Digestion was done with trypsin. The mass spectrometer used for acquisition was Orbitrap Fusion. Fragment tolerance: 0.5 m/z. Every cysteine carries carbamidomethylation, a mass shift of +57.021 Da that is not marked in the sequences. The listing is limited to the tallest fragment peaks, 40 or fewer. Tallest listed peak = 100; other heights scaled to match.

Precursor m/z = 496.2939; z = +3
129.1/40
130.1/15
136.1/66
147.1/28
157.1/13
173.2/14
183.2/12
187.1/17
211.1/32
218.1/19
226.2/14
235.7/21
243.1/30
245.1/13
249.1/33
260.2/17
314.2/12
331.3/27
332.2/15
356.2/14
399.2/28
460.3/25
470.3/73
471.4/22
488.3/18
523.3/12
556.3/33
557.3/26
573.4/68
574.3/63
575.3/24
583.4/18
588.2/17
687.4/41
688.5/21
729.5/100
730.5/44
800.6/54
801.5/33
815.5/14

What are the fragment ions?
{"729.5": "y(7)", "573.4": "y(5)", "800.6": "y(8)", "730.5": "y(7) isotope", "687.4": "b(6)", "129.1": "y(1)-H2O", "801.5": "y(8) isotope", "556.3": "b(5)-H2O", "243.1": "b(2)", "147.1": "y(1)", "331.3": "y(3)", "460.3": "y(4)", "688.5": "b(6) isotope", "218.1": "y(2)", "226.2": "b(2)-NH3", "815.5": "b(8)", "356.2": "y(7)-H2O++", "314.2": "y(3)-NH3"}

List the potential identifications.
#1 NKPFSIAGVLEIAK | 0.99

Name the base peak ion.
m/z 729.5, ion y(7), the last 7 residues (GVLEIAK), charge 1+.

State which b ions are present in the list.
b2, b6 and b8.